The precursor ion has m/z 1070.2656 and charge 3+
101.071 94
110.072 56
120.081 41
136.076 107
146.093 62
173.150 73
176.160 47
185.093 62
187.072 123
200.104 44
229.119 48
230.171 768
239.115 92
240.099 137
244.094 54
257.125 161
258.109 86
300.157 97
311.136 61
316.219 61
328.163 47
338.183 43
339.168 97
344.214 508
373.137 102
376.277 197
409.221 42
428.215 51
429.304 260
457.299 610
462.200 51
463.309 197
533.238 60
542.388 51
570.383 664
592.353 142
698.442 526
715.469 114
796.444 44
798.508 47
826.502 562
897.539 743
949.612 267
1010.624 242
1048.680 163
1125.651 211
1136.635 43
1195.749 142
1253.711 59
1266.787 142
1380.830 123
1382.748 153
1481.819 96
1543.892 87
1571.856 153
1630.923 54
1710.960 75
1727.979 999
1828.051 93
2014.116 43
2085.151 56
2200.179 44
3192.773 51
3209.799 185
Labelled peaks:
376.277 y1 +K[+229.1629]
463.309 y2 +S
592.353 y3 +E
949.612 y4 +K[+229.1629]
1048.680 y5 +V
1195.749 y6 +F
1266.787 y7 +A
1380.830 y8 +N
1543.892 y9 +Y
1630.923 y10 +S
1727.979 y11 +P
344.214 b1 +[+229.1629]-N
457.299 b2 +I
570.383 b3 +I
698.442 b4 +Q
826.502 b5 +Q
897.539 b6 +A
1010.624 b7 +I
1125.651 b8 +D
1253.711 b10 +AG
1382.748 b11 +E
1481.819 b12 +V
1710.960 y11-NH3
316.219 a1
429.304 a2
542.388 a3
798.508 a5
185.093 int PS
187.072 int DA
200.104 int QA
229.119 int ID
240.099 int AGE-H2O
244.094 int DAG
257.125 int QQ
258.109 int AGE
300.157 int AID
328.163 int QQA
373.137 int DAGE
428.215 int QAID
462.200 int PSYN
533.238 int PSYNA
101.071 immonium Q
120.081 immonium F
136.076 immonium Y
230.171 intact tag
Assignment: [+229.1629]-NIIQQAIDAGEVPSYNAFVK[+229.1629]ESK[+229.1629]
Confidence in the match: confident, 99%
Modified residues: a TMT 6/10/11-plex tag on the N-terminus, a TMT 6/10/11-plex tag on K20 and a TMT 6/10/11-plex tag on K23; Chemical formula: C136[13C]12H237N32[15N]3O43; Theoretical neutral mass: 3207.7748 Da; Precursor error: +0.0 ppm; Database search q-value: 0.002; Organism: Homo sapiens; Order not shown by the fragments: A9-G10

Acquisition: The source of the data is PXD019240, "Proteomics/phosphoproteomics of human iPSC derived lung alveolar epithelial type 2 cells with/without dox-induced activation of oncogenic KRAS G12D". The sample comes from Homo sapiens. Sample conditions: strain: iPSC line with NKX2-1 GFP and SFTPC tdTomato reporters; material: iPSC-derived alveolar epithelial type 2 cells; genotype: doxycycline-inducible KRAS G12D in AAVS1; extract: whole proteome; tmt mix: doxycycline vs vehicle. Proteolytic enzyme: trypsin. The instrument used was Q Exactive HF-X. Fragment m/z values are singly charged equivalents where a charge could be assigned, and as recorded otherwise.